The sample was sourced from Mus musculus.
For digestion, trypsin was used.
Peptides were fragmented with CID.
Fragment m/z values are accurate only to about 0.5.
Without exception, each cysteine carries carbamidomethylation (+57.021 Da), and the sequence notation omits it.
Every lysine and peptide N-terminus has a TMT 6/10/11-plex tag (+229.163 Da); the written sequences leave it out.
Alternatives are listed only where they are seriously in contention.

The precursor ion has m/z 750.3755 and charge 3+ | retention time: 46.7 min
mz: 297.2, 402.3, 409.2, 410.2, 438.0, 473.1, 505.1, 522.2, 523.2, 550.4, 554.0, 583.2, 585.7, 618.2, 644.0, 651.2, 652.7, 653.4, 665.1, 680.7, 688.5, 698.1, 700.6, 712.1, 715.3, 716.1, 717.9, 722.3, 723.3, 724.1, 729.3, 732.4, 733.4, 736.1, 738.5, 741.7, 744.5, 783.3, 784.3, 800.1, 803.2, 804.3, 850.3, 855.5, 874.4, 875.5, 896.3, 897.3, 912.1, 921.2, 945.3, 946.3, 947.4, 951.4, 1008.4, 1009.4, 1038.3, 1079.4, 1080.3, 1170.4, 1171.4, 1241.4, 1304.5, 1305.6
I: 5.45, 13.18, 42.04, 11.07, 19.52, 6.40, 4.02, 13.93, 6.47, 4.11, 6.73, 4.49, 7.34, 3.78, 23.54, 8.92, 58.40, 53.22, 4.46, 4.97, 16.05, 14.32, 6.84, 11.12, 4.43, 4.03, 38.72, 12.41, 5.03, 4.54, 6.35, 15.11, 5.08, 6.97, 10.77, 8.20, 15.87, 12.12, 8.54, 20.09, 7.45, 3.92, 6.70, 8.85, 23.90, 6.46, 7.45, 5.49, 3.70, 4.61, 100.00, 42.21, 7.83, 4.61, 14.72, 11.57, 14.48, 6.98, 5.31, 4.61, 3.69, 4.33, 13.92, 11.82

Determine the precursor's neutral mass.
2248.105 Da, obtained as 3 × (m/z − 1.00728).

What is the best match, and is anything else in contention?
DGTGGDAAAPGAAGTQAELPHR
Chance of being right: 0.99

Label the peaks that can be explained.
b2 or b7++ (402.3) | y3 (409.2) | y3 isotope (410.2) | b8++ (438.0) | y4 (522.2) | y4 isotope (523.2) | b11++ (550.4) | b12++ (585.7) | y13-H2O++ (644.0) | y5 (651.2) | y13++ (652.7) | y14++ (688.5) | b15++ (700.6) | y6 (722.3) | y6 isotope (723.3) | b6 (732.4) | b6 isotope (733.4) | p-H2O+++ (744.5) | b17++ (800.1) | b7 (803.2) | b7 isotope (804.3) | y7 (850.3) | b18-H2O++ (855.5) | b8 (874.4) | b8 isotope (875.5) | b19++ (921.2) | b9 (945.3) | b9 isotope (946.3) | y8 (951.4) | y9 (1008.4) | y9 isotope (1009.4) | b21++ (1038.3) | y10 (1079.4) | y10 isotope (1080.3) | b12 (1170.4) | b12 isotope (1171.4) | b13 (1241.4) | y13 (1304.5) | y13 isotope (1305.6)

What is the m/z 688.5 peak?
m/z 688.5 is identified as y14++, representing the last 14 residues (APGAAGTQAELPHR), charge 2+.

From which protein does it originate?
Protein ERGIC-53 (Lman1, Q9D0F3), residues 31 to 52.

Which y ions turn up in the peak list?
y3, y4, y5, y6, y7, y8, y9, y10, y13 and y14.